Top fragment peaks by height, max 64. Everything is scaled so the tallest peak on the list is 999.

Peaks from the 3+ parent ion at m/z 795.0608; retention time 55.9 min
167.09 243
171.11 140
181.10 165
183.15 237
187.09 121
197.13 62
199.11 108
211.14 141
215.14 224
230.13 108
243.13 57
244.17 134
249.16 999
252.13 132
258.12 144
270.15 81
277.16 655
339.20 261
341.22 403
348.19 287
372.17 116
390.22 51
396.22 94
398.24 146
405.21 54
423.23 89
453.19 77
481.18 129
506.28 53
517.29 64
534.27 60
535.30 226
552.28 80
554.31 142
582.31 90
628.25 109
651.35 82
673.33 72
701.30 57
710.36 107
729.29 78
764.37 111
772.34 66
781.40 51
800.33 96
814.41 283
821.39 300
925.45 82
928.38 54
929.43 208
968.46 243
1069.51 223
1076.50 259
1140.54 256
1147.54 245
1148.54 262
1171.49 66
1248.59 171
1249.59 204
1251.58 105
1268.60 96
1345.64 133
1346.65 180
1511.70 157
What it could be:
  YIAWPLQGWQATFGGGDH[+57.0215]PPK (high, 90%)
Formula: C113H155N29O29
Theoretical neutral mass: 2382.1546 Da
Precursor mass error: +2.5 ppm
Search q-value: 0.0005
Source protein: Glutathione S-transferase class-mu 26 kDa isozyme (P08515)
Protein's organism: Schistosoma japonicum
Neutral mass: 2382.161 Da
Order not fixed by the main ion series: Y1-I2, P5-Q7, G8-W9, G15-D17, P20-K21
Peak labels: {"171.11": "y3^2", "183.15": "internal PL-CO", "211.14": "internal PL", "230.13": "internal AW-CO", "244.17": "y2", "249.16": "a2", "258.12": "internal AW", "277.16": "b2", "339.20": "internal PLQ", "341.22": "y3", "348.19": "b3", "372.17": "internal QGW", "396.22": "internal PLQG", "506.28": "a4", "517.29": "y4-H2O", "534.27": "b4", "535.30": "y4", "710.36": "internal PLQGWQ", "764.37": "y7", "821.39": "y8", "925.45": "y17^2", "968.46": "y9", "1069.51": "y10", "1140.54": "y11", "1251.58": "y12-NH3", "1268.60": "y12", "1511.70": "y14"}

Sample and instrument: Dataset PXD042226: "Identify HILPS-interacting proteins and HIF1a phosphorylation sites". The sample was sourced from Homo sapiens. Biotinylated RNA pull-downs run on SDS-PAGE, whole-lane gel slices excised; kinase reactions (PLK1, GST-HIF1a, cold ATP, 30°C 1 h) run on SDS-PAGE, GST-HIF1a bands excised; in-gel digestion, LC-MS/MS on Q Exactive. Sample conditions: material: in vitro kinase reaction (recombinant GST-HIF1a); treatment: kinase: PLK1 K82R (kinase-dead control). Peptides were generated by digestion with trypsin. Which instrument and fragmentation? Q Exactive and HCD.